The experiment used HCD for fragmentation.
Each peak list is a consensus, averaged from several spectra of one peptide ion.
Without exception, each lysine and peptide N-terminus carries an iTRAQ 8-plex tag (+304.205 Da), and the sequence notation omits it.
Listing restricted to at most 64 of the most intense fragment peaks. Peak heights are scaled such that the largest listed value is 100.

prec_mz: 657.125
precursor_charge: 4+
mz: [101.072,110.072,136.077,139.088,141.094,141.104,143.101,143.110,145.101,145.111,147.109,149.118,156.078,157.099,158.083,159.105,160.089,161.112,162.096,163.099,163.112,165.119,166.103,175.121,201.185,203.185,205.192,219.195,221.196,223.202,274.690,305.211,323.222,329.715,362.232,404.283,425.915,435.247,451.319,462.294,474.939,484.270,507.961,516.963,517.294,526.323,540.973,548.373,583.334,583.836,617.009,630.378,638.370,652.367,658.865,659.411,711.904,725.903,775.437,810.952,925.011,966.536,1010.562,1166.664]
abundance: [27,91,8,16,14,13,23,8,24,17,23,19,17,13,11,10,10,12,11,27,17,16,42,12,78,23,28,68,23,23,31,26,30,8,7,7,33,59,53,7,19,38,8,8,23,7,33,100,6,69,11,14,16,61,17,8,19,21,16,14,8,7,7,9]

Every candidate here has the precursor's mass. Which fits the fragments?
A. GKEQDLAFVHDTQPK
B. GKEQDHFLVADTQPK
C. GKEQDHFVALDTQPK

C fits best. In terms of matched b and y ions, the counts are 12 for A, 14 for B and 18 for C.

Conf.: 0.99
Fragment annotation: 101.072 -> imm. Q; 110.072 -> imm. H; 274.690 -> y2²⁺; 305.211 -> cleaved tag; 362.232 -> b1; 435.247 -> b6³⁺; 451.319 -> y1; 462.294 -> b3²⁺; 484.270 -> b7³⁺; 517.294 -> b8³⁺; 526.323 -> b4²⁺; 540.973 -> b9³⁺; 548.373 -> y2; 583.836 -> b5²⁺; 617.009 -> b11³⁺; 652.367 -> b6²⁺; 659.411 -> y3-NH3; 725.903 -> b7²⁺; 775.437 -> b8²⁺; 810.952 -> b9²⁺; 925.011 -> b11²⁺; 966.536 -> b12-H2O²⁺; 1166.664 -> b5